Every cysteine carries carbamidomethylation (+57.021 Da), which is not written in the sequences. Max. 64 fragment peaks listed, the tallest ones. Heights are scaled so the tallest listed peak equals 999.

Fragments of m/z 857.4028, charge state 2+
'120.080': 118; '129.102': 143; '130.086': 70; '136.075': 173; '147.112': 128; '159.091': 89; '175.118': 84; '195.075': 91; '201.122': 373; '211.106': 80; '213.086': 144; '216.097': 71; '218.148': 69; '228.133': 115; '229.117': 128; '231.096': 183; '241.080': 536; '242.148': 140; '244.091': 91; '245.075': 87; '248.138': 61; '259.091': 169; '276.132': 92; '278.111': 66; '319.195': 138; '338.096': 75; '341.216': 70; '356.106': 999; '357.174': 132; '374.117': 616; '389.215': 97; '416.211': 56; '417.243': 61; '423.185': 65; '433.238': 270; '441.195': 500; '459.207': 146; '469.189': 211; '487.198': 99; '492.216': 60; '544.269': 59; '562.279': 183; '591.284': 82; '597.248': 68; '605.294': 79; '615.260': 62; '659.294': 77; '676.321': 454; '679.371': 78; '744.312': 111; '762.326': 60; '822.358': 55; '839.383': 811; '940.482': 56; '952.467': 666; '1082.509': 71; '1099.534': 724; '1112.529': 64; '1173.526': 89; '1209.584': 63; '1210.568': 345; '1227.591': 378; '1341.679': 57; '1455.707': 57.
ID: EEDIQFLYNENTAK (near certain)
PTMs: none | Chemical formula: C75H112N18O28 | Mass error: +1.0 ppm | Matched intensity: 84% | Backbone bonds with an ion: 12 of 13 | From protein: Isoleucine--tRNA ligase, cytoplasmic (IARS1, A0A671U5C9) | Position in protein: 699-712 | Species: Sparus aurata | Measured neutral mass: 1712.791 Da | Stretches of unproven order: none
Fragment annotation: 147.112 is y1, 218.148 is y2, 319.195 is y3, 433.238 is y4, 562.279 is y5, 676.321 is y6, 839.383 is y7, 952.467 is y8, 1099.534 is y9, 1227.591 is y10, 1455.707 is y12, 259.091 is b2, 374.117 is b3, 487.198 is b4, 615.260 is b5, 762.326 is b6, 129.102 is y1-H2O, 130.086 is y1-NH3, 201.122 is y2-NH3, 416.211 is y4-NH3, 544.269 is y5-H2O, 659.294 is y6-NH3, 822.358 is y7-NH3, 1082.509 is y9-NH3, 1209.584 is y10-H2O, 1210.568 is y10-NH3, 605.294 is y10-H2O 2+, 241.080 is b2-H2O, 356.106 is b3-H2O, 469.189 is b4-H2O, 597.248 is b5-H2O, 744.312 is b6-H2O, 231.096 is a2, 459.207 is a4, 216.097 is int NT, 229.117 is int DI, 242.148 is int IQ, 244.091 is int NE, 245.075 is int ED, 248.138 is int QF-CO, 276.132 is int QF, 278.111 is int YN, 357.174 is int DIQ, 389.215 is int IQF, 120.080 is imm(F), 136.075 is imm(Y)

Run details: Sampled organism(s): Sparus aurata. The sample: material: skin mucus; treatment: hypoxia. Protease for the digest: trypsin. Mass spectrometer: Q Exactive.